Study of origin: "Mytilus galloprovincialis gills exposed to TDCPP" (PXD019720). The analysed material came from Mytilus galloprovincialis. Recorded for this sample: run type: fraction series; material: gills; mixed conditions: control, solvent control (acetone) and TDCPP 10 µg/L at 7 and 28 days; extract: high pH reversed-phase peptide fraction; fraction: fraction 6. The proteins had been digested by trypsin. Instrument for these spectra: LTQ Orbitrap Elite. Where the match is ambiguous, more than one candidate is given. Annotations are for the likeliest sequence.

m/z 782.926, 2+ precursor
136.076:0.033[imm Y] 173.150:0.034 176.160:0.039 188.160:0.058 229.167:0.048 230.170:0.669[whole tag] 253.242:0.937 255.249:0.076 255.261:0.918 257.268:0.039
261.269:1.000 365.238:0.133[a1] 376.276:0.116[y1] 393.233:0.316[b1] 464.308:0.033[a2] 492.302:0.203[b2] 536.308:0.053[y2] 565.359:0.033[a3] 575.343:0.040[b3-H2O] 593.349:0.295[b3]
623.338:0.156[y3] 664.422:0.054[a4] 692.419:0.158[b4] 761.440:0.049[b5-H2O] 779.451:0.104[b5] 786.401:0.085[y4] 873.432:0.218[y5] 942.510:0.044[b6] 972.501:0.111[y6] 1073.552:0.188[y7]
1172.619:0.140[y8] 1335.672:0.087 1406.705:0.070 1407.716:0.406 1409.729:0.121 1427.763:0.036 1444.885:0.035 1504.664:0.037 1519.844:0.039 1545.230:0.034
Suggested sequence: (+229.16)-YVTVSYSC(+57.02)K(+229.16), probability 99%
Molecular formula: C65[13C]8H115N13[15N]2O20S
Calculated monoisotopic mass: 1563.8373 Da
Matched intensity: 45%
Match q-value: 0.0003
Source protein: Uncharacterized protein (MGAL_10B059456, A0A8B6EXX5)
Neutral mass: 1563.837 Da
Residues the ladder does not order: none